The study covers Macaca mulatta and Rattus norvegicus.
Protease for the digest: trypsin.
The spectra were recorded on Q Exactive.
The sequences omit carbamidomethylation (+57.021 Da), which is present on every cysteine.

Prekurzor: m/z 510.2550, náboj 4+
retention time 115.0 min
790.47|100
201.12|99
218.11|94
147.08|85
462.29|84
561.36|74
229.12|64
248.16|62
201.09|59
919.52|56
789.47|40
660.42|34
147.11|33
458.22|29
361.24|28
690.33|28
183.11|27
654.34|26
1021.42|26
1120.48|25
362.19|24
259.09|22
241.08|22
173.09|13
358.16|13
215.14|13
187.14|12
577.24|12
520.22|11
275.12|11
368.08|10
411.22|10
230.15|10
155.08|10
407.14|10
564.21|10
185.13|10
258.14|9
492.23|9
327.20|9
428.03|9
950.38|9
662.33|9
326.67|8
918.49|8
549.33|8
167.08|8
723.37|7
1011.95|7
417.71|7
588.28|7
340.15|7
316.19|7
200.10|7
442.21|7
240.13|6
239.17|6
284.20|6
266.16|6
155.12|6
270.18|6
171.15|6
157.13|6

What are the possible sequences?
1. AES(ph)PVKEEAVEEVVTITK (confidence 99%)

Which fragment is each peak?
mz,ion
147.11,y1
173.09,a2
201.09,b2
230.15,y2-H2O
248.16,y2
316.19,int(TIT)
340.15,int(VEE-H2O)
358.16,int(VEE)
361.24,y3
362.19,b7-H3PO4++
368.08,b3
458.22,int(KEEA)
462.29,y4
561.36,y5
564.21,b5
654.34,int(PVKEEA)
660.42,y6
690.33,b13-H3PO4++
723.37,b7-H3PO4
789.47,y7
950.38,b8
1021.42,b9
1120.48,b10

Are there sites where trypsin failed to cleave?
Yes, 1; the enzyme did not cut after K6.

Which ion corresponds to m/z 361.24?
m/z 361.24: y3, the last 3 residues (ITK), charge 1+.

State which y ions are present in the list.
y1, y2, y3, y4, y5, y6 and y7.

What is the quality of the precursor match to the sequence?
Theoretical m/z = 510.2552, thus error = -0.5 ppm.